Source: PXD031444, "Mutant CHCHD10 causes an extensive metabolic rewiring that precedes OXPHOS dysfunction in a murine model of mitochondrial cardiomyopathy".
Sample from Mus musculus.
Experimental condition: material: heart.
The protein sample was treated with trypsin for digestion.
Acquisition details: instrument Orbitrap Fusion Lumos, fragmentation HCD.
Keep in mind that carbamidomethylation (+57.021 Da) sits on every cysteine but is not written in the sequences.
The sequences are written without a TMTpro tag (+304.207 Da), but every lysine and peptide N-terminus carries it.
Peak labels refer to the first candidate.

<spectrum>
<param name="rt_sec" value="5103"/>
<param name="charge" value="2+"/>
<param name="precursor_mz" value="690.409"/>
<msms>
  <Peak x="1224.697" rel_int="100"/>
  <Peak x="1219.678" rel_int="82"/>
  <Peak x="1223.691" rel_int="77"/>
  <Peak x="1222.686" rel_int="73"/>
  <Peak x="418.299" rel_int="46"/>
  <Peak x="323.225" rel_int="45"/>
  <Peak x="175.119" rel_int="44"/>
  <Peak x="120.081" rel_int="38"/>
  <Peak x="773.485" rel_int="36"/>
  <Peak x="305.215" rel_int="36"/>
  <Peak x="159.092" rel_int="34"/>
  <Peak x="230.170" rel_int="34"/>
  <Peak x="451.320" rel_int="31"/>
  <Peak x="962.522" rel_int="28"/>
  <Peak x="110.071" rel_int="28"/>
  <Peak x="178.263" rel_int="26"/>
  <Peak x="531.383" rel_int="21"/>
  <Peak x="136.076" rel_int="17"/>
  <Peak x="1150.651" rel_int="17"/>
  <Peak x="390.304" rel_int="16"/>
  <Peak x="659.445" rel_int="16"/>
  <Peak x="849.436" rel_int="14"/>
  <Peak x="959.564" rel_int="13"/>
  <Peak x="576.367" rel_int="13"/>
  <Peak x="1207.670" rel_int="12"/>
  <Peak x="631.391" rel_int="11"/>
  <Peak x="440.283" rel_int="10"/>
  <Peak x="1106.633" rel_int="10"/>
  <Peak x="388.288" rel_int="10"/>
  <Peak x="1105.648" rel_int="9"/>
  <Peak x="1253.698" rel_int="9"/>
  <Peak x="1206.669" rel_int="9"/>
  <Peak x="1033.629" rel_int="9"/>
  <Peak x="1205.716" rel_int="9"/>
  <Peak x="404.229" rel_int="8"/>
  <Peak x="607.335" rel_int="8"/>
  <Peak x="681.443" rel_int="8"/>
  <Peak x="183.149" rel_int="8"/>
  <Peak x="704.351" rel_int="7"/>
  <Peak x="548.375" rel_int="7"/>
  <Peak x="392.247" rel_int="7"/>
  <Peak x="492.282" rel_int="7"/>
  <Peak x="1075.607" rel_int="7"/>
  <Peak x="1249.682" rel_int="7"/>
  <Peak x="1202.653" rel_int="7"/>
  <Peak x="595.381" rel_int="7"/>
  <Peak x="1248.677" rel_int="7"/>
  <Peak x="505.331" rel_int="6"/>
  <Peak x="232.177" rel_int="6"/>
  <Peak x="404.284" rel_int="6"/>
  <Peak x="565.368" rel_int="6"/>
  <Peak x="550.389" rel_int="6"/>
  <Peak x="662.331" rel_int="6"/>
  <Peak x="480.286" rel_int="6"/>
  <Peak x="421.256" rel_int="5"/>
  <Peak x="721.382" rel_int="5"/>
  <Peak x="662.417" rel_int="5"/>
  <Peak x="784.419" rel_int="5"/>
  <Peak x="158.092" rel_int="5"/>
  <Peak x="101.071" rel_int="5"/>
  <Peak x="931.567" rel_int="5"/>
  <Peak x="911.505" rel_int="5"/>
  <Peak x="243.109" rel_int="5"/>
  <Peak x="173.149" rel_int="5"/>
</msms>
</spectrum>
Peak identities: 101.071 = immonium Q, 120.081 = immonium F, 158.092 = y1-NH3, 159.092 = immonium W, 175.119 = y1, 305.215 = intact tag, 390.304 = a1, 404.229 = y3-NH3, 418.299 = b1, 421.256 = y3, 531.383 = b2, 607.335 = y4, 659.445 = b3, 704.351 = y5-NH3, 721.382 = y5, 773.485 = b4, 849.436 = y6, 931.567 = a5, 959.564 = b5, 962.522 = y7, 1106.633 = b6
Possible peptides:
  LIQNWFVR (0.99)
PTMs: only the fixed ones; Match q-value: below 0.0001; From protein: Threonine synthase-like 1 (Thnsl1, Q8BH55); Location: 737-744; Species: Mus musculus; Measured neutral mass: 1378.803 Da